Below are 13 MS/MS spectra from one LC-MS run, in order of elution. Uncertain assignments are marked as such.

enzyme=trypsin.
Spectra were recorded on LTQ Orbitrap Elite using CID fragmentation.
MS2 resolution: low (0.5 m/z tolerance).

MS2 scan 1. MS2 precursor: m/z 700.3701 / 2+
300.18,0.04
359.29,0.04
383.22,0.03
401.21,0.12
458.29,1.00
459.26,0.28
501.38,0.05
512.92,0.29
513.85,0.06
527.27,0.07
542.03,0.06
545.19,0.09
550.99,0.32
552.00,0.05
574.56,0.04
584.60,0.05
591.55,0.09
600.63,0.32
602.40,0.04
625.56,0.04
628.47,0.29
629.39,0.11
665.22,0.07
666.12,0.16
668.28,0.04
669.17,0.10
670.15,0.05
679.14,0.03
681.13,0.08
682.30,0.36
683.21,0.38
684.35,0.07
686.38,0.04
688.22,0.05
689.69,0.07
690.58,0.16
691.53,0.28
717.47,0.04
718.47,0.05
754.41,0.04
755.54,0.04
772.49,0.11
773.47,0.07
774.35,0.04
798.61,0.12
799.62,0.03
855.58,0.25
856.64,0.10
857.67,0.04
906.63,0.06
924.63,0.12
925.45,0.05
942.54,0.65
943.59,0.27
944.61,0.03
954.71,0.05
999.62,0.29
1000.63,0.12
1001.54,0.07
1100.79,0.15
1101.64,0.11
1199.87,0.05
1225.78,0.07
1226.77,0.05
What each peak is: [(628.47, "y4"), (798.61, "y5 +K[Acetyl]"), (855.58, "y6 +G"), (942.54, "y7 +S"), (999.62, "y8 +G"), (1100.79, "y9 +T"), (550.99, "y9^2"), (1199.87, "y10 +V"), (600.63, "y10^2"), (300.18, "b3 +AEV"), (401.21, "b4 +T"), (545.19, "b6 +GS"), (602.40, "b7 +G"), (772.49, "b8 +K[Acetyl]"), (1225.78, "b11 +K[Acetyl]PW"), (591.55, "y10-H2O^2"), (383.22, "b4-H2O"), (527.27, "b6-H2O"), (754.41, "b8-H2O"), (458.29, "y3 or b5"), (924.63, "b9-H2O or y7-H2O"), (691.53, "precursor-H2O^2"), (629.39, "y4+i"), (773.47, "b8+i"), (799.62, "y5+i"), (856.64, "y6+i"), (943.59, "y7+i"), (1000.63, "y8+i"), (1101.64, "y9+i"), (1226.77, "b11+i")]
Candidate sequences: {"AEVTGSGK[Acetyl]K[Acetyl]PWR": "90%"}

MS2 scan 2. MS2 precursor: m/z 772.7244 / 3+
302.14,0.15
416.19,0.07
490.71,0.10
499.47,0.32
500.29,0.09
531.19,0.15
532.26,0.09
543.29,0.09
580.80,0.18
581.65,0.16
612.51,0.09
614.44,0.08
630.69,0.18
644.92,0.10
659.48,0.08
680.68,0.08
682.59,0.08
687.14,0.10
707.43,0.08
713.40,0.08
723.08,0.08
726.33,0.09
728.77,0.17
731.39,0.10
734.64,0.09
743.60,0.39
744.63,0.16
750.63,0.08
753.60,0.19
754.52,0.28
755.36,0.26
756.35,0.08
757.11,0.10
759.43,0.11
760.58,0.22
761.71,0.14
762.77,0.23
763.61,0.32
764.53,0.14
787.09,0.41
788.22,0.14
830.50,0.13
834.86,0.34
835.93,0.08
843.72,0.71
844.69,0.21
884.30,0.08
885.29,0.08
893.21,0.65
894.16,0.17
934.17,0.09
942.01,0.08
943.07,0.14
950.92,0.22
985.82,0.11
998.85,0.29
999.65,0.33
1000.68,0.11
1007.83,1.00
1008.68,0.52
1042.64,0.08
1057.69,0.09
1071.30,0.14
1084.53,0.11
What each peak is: [(754.52, "y6"), (499.47, "y8^2 +EN"), (630.69, "y10^2 +FD"), (787.09, "y13^2 +SPE"), (843.72, "y14^2 +I"), (893.21, "y15^2 +V"), (950.92, "y16^2 +D"), (1007.83, "y17^2 +N"), (302.14, "b2 +MK[Acetyl]"), (416.19, "b3 +N"), (531.19, "b4 +D"), (830.50, "b7 +VIS"), (1071.30, "b18^2"), (680.68, "y5-NH3"), (743.60, "y12^2 or b6")]
Candidate sequences: {"MK[Acetyl]NDVISPEFDENGRPLRR at M+1": "80%", "MK[Acetyl]N[Deamidated]DVISPEFDENGRPLRR": "10%", "MK[Acetyl]NDVISPEFDEN[Deamidated]GRPLRR": "5%"}

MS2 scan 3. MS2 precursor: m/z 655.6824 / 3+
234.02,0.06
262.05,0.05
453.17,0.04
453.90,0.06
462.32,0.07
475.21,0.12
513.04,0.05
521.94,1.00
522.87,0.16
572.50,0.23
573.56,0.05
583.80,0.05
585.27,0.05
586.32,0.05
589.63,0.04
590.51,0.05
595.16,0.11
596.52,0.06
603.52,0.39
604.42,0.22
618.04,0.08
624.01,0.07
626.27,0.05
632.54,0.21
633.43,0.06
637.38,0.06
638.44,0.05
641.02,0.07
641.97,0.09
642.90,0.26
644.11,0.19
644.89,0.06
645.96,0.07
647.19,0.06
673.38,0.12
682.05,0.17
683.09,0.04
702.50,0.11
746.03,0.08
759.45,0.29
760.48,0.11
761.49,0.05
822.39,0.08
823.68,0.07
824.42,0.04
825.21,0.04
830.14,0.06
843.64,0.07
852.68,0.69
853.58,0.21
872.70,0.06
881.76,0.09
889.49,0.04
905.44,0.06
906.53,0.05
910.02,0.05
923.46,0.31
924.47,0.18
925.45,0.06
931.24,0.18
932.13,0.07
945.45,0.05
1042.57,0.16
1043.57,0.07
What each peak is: [(475.21, "y4"), (702.50, "y6 +VQ"), (759.45, "y7 +G"), (945.45, "y8 +W"), (1042.57, "y9 +P"), (521.94, "y9^2"), (572.50, "y10^2 +T"), (852.68, "y15^2"), (618.04, "y16^3 +F"), (262.05, "b2 +NF"), (626.27, "b5 +GK[Acetyl]H"), (822.39, "b7 +PV"), (923.46, "b8 +T"), (462.32, "b8^2"), (632.54, "b11^2 +PWG"), (682.05, "b12^2 +V"), (746.03, "b13^2 +Q"), (881.76, "b15^2 +TK[Acetyl]"), (910.02, "b16^2 +G"), (586.32, "y5-NH3"), (905.44, "b8-H2O"), (234.02, "a2"), (603.52, "y5 or b10^2"), (760.48, "y7+i"), (924.47, "b8+i"), (1043.57, "y9+i")]
Candidate sequences: {"NFGK[Acetyl]HPVTPWGVQTK[Acetyl]GK": "90%"}

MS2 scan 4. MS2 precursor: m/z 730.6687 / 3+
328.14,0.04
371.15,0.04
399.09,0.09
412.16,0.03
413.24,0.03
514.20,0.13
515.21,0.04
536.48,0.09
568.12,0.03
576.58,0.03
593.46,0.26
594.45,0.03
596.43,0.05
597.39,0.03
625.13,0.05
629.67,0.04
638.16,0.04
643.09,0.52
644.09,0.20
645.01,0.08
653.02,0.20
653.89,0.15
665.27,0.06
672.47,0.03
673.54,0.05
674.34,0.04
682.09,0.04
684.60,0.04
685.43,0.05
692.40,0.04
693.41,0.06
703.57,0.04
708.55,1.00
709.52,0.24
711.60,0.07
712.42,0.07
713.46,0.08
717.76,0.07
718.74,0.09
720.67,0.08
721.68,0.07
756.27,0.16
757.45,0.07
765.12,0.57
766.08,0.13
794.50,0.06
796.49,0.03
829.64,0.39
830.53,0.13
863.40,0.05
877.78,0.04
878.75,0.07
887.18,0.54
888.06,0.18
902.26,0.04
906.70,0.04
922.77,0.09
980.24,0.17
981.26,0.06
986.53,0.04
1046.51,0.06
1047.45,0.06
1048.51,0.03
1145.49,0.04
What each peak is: [(536.48, "y9^2"), (593.46, "y10^2 +N"), (643.09, "y11^2 +V"), (708.55, "y12^2 +M"), (765.12, "y13^2 +I"), (829.64, "y14^2 +E"), (887.18, "y15^2 +D"), (922.77, "y16^2 +A"), (980.24, "y17^2 +D"), (328.14, "b3-H2O"), (399.09, "b4-H2O"), (514.20, "b5-H2O"), (515.21, "b5-H2O+i")]
Candidate sequences: {"ETDADEIMVNGQIFDHQAR at M+1": "85%", "anything else": "15%"}

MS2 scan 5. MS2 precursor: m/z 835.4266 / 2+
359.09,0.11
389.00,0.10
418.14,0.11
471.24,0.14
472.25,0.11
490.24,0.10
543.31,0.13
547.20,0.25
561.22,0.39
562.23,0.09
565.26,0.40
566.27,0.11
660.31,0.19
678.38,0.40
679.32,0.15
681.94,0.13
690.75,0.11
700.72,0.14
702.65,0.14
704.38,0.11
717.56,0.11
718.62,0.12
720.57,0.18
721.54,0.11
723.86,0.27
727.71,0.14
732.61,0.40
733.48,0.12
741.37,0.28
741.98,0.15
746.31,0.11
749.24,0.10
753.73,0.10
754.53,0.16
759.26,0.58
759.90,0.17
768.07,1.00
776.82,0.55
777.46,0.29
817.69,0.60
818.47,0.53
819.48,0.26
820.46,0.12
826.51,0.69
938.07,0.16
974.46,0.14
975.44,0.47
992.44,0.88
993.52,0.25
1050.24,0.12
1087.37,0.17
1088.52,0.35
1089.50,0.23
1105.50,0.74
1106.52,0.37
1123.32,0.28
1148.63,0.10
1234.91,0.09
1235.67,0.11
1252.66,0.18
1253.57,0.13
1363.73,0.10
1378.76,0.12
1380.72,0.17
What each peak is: [(418.14, "y4"), (565.26, "y5 +F"), (678.38, "y6 +I"), (777.46, "y7 +V"), (1148.63, "y11"), (1378.76, "y13 +TE"), (992.44, "b9"), (1105.50, "b10 +I"), (1252.66, "b11 +F"), (1380.72, "b12 +Q"), (741.37, "b13^2 +T"), (776.82, "b14^2 +A"), (660.31, "y6-H2O"), (704.38, "b6-NH3"), (974.46, "b9-H2O"), (975.44, "b9-NH3"), (1088.52, "b10-NH3"), (1235.67, "b11-NH3"), (826.51, "precursor-H2O^2"), (566.27, "y5+i"), (679.32, "y6+i"), (993.52, "b9+i"), (1089.50, "b10-NH3+i"), (1106.52, "b10+i"), (1253.57, "b11+i")]
Candidate sequences: {"QYTEKADGVIFQTAV": "99%"}

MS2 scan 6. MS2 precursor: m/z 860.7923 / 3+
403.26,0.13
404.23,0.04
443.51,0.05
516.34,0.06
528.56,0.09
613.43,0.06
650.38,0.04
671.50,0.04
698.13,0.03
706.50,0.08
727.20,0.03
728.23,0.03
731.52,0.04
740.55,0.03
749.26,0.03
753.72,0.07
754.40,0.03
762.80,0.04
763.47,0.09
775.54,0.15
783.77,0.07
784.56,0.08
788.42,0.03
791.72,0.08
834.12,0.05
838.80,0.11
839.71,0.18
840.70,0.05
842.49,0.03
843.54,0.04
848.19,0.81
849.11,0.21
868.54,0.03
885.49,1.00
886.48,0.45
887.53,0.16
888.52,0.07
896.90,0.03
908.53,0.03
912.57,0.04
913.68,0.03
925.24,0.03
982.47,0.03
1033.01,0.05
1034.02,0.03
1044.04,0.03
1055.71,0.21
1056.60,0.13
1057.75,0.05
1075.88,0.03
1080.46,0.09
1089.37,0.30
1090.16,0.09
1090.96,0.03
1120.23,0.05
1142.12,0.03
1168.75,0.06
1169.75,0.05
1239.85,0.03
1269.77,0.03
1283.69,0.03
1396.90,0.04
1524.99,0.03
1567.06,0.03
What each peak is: [(403.26, "y3 +PMR"), (516.34, "y4 +L"), (731.52, "y6 +NT"), (788.42, "y7 +G"), (885.49, "y8 +P"), (1055.71, "y9 +K[Acetyl]"), (1168.75, "y10 +I"), (1239.85, "y11 +A"), (1524.99, "y14 +VDA"), (791.72, "y15^2 +G"), (784.56, "b8"), (912.57, "b9 +Q"), (848.19, "b17^2"), (1033.01, "b21^2"), (1089.37, "b22^2 +L"), (868.54, "y8-NH3"), (839.71, "b17-H2O^2"), (404.23, "y3+i"), (886.48, "y8+i")]
Candidate sequences: {"GLKAGDQ[Deamidated]IQSGVDAAIK[Acetyl]PGNTLPMR": "55%", "GLKAGDQIQ[Deamidated]SGVDAAIK[Acetyl]PGNTLPMR": "25%", "GLKAGDQIQSGVDAAIK[Acetyl]PGNTLPMR at M+1": "10%"}

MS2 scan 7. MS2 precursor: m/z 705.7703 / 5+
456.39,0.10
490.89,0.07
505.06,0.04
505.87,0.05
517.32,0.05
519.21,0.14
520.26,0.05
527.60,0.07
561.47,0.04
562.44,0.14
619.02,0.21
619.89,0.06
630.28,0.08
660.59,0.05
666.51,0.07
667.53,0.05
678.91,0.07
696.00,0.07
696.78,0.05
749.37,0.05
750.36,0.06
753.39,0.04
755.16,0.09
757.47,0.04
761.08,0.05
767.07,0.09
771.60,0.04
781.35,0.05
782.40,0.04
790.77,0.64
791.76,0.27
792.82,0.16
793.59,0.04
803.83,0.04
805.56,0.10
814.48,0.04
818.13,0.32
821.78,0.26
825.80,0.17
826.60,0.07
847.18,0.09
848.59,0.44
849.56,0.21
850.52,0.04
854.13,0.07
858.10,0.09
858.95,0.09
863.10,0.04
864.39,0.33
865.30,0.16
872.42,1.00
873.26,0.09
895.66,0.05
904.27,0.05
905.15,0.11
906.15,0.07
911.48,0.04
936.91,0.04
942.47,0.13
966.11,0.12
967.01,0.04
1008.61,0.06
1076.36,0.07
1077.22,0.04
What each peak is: no assignments
Candidate sequences: none found

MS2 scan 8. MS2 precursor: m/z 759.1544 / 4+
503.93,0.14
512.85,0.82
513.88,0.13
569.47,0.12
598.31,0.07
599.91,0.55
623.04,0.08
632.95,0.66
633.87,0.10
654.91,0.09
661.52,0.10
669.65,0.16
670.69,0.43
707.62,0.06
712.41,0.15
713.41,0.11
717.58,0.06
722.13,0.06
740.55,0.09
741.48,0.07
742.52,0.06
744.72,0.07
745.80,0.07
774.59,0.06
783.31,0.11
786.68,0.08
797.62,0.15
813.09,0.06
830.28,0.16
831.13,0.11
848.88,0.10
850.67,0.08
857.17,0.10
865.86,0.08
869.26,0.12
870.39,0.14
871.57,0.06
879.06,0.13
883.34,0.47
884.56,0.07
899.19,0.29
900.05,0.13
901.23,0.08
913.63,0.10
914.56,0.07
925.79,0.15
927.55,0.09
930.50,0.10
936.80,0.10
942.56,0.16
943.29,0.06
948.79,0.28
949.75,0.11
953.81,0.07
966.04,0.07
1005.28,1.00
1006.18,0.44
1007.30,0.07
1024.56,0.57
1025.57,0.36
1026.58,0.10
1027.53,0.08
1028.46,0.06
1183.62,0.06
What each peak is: [(712.41, "y6"), (783.31, "y7 +A"), (870.39, "y8 +S"), (927.55, "y9 +G"), (1024.56, "y10 +P"), (512.85, "y10^2"), (569.47, "y11^2 +L"), (869.26, "y16^2"), (925.79, "y17^2 +I"), (598.31, "b5"), (1183.62, "b11"), (717.58, "b13^2 +IH"), (899.19, "b16^2 +LLH"), (599.91, "b16^3"), (948.79, "b17^2 +V"), (632.95, "b17^3"), (1005.28, "b18^2 +L"), (670.69, "b18^3"), (871.57, "y8+i"), (1025.57, "y10+i")]
Candidate sequences: {"HAEFLAQDDGVIHLLHVLPGSASLSLHR at M+1": "55%", "HAEFLAQ[Deamidated]DDGVIHLLHVLPGSASLSLHR": "15%", "anything else": "30%"}

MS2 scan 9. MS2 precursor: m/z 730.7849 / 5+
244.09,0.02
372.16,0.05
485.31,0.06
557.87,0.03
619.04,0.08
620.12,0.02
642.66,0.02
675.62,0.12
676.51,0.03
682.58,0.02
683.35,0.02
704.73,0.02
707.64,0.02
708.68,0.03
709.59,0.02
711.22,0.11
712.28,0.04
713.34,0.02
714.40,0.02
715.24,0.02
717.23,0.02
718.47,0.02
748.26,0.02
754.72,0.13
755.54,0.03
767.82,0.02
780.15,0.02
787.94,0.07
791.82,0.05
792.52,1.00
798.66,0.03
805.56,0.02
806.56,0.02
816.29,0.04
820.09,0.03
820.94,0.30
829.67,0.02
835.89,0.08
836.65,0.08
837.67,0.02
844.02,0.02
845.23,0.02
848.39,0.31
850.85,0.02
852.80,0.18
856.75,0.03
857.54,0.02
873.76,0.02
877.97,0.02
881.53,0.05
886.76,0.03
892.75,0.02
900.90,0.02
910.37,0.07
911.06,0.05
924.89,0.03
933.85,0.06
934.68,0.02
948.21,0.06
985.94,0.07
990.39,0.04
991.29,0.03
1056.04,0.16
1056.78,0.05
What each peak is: [(675.62, "y11^2"), (711.22, "y12^2 +A"), (754.72, "y13^2 +S"), (1056.04, "y29^3"), (372.16, "b3 +DQQ")]
Candidate sequences: {"DQQIPLLISGGIGHSTTFLYSAIAQHPHYNTIR at M+1": "75%", "anything else": "25%"}

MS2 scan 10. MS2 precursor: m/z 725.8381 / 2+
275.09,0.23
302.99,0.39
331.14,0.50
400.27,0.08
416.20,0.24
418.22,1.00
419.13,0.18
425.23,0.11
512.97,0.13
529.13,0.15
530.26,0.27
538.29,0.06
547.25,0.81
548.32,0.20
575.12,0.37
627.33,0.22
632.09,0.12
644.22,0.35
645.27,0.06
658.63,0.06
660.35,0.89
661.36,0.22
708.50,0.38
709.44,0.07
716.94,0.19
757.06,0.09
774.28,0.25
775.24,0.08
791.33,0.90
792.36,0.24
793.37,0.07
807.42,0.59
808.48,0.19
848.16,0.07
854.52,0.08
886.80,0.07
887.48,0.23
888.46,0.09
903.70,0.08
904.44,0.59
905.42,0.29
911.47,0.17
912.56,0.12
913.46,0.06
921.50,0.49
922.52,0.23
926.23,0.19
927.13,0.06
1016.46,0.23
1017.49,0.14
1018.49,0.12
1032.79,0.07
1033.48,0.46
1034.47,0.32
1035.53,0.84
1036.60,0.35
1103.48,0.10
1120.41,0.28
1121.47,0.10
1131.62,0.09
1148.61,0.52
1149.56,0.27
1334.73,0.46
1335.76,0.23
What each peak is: [(1149.56, "y10"), (1334.73, "y12 +AN"), (416.20, "b4"), (547.25, "b5 +M"), (660.35, "b6 +L"), (1016.46, "b9 +DQL"), (1103.48, "b10 +S"), (1131.62, "y10-H2O"), (529.13, "b5-H2O"), (530.26, "b5-NH3 or y5-NH3"), (548.32, "b5+i"), (661.36, "b6+i"), (1017.49, "b9+i"), (1335.76, "y12+i")]
Candidate sequences: {"DANDMLDQLSAEK at M+1": "70%", "DANDMLDQ[Deamidated]LSAEK": "15%", "DAN[Deamidated]DMLDQLSAEK": "5%"}

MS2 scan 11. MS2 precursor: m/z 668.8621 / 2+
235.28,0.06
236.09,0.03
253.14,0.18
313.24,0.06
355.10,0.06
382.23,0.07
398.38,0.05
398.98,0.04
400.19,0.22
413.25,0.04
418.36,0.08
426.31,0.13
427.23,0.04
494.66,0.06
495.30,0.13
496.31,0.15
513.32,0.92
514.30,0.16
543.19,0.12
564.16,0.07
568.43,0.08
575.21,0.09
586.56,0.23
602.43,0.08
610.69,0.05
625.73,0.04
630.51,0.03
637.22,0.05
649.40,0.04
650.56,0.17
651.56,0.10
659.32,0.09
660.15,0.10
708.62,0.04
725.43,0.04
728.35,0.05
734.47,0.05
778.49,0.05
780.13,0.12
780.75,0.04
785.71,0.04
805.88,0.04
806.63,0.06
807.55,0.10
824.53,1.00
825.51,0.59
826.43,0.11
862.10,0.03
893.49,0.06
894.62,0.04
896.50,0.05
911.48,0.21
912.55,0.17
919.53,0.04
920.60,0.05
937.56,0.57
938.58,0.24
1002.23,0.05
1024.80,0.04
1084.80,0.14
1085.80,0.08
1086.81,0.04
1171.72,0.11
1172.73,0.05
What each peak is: [(253.14, "y2 +SF"), (400.19, "y3 +F"), (911.48, "y8"), (313.24, "b3 +IAQ"), (426.31, "b4 +L"), (725.43, "b7 +SPD"), (937.56, "b9 +VI"), (1171.72, "b11 +FS"), (382.23, "y3-H2O"), (893.49, "y8-H2O"), (496.31, "b5-NH3"), (807.55, "b8-NH3"), (919.53, "b9-H2O"), (920.60, "b9-NH3"), (398.38, "a4"), (495.30, "b5-H2O or y4-H2O"), (513.32, "y4 or b5"), (824.53, "y7 or b8"), (660.15, "precursor-H2O^2"), (427.23, "b4+i"), (894.62, "y8-H2O+i"), (938.58, "b9+i"), (1172.73, "b11+i")]
Candidate sequences: {"IAQLSPDVIFSF": "99%"}

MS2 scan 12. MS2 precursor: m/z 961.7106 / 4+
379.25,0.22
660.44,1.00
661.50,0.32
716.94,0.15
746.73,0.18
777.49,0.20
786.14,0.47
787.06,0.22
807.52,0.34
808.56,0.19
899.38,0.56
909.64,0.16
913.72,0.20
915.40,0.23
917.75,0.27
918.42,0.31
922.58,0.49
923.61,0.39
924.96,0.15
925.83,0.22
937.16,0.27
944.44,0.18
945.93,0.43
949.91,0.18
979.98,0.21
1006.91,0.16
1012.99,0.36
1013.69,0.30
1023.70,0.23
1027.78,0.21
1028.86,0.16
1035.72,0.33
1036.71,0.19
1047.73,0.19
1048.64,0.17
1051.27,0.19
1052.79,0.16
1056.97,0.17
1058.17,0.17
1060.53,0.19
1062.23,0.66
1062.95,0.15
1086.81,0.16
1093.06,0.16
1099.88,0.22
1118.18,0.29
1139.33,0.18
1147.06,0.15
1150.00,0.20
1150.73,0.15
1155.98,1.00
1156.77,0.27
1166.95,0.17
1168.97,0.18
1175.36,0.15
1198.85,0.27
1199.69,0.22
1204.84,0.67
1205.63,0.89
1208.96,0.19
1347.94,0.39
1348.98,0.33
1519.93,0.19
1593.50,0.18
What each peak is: [(379.25, "y3 +FGR"), (660.44, "y6 +PAL"), (807.52, "y7 +F"), (922.58, "y8 +D"), (1062.95, "y27^3"), (786.14, "b13^2"), (1012.99, "b26^3"), (1062.23, "b27^3 +F"), (1118.18, "b29^3 +PA"), (1155.98, "b30^3 +L"), (1204.84, "b31^3 +F"), (937.16, "y16^2 or b24^3"), (1035.72, "y9 or b18^2"), (661.50, "y6+i"), (808.56, "y7+i")]
Candidate sequences: {"LTKGQEHALENYWPVM[Oxidation]GVEFSEDMLDFPALFGR at M+1": "45%", "LTKGQEHALENYWPVMGVEFSEDM[Oxidation]LDFPALFGR at M+1": "40%"}

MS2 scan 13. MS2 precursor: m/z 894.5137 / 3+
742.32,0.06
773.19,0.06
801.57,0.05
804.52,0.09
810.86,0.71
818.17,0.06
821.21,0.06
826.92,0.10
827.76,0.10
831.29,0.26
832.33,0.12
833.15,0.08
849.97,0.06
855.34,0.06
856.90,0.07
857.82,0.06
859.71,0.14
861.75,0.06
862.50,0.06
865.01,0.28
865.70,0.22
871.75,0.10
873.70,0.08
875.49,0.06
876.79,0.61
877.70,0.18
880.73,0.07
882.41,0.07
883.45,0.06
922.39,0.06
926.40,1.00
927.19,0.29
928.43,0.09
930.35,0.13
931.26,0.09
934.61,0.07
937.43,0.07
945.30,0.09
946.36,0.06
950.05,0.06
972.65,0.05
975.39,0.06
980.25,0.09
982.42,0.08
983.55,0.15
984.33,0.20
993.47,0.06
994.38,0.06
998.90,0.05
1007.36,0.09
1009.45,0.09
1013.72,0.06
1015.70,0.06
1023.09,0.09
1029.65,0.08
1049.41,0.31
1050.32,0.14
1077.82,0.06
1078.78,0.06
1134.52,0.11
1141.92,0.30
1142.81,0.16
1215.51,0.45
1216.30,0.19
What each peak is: [(831.29, "y7"), (930.35, "y8 +V"), (826.92, "b15^2"), (876.79, "b16^2 +V"), (926.40, "b17^2 +V"), (983.55, "b18^2 +D"), (1049.41, "b19^2 +M"), (1141.92, "b21^2 +GQ"), (1215.51, "b22^2 +F"), (810.86, "b22^3"), (865.01, "b23^3 +Y"), (832.33, "y7+i"), (931.26, "y8+i")]
Candidate sequences: {"IVIRPLPGLPVIRDLVVDMGQFYA": "90%"}